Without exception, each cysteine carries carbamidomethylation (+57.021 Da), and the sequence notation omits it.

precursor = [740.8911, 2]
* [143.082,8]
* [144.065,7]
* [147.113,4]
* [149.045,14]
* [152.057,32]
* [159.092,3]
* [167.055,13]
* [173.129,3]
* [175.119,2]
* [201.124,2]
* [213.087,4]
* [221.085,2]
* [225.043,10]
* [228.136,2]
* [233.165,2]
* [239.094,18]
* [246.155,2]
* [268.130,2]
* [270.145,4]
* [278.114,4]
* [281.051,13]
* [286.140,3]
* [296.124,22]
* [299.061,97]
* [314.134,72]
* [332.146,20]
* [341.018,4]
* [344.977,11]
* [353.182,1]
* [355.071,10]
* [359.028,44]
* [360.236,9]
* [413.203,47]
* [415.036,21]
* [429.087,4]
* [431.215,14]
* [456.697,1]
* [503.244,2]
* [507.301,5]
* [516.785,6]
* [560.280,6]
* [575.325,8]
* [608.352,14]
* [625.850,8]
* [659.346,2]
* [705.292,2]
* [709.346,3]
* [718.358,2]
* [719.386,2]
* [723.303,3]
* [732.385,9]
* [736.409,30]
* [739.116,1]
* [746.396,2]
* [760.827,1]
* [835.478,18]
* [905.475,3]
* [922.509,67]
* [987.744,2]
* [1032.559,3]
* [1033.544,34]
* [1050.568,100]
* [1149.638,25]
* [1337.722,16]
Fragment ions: 147.113: y1, 360.236: y3, 507.301: y4, 608.352: y5, 736.409: y6, 835.478: y7, 922.509: y8, 1050.568: y9, 1149.638: y10, 575.325: y10^2, 625.850: y11^2, 1337.722: y12, 144.065: b1, 332.146: b3, 431.215: b4, 719.386: y6-17, 905.475: y8-17, 1032.559: y9-18, 1033.544: y9-17, 516.785: y9-18^2, 213.087: b2-18, 314.134: b3-18, 413.203: b4-18, 732.385: parent-17^2, 173.129: TV-28 internal, 201.124: TV internal, 228.136: VQ internal
Sequences that fit:
  [Acetyl]-TSTVQSVQTFGRK - confident, 99%
PTMs: acetylation on the N-terminus
Formula: C63H105N19O22
Calculated monoisotopic mass: 1479.7682 Da
Matched intensity: 59%
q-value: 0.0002
Organism: Caenorhabditis elegans
Observed mass: 1479.768 Da
Order not fixed by the main ion series: G11-R12

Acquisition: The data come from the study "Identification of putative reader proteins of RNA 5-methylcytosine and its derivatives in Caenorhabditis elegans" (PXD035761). Species sampled: Caenorhabditis elegans. Sample details: material: whole worm lysate, RNA bait pulldown; time: gravid adult; medium: NGM plates with E. coli HB101. Protein cleavage by trypsin. Mass spectrometer: Q Exactive. The peak lists were processed by MaxQuant, which moves fragments of known charge to their 1+ m/z.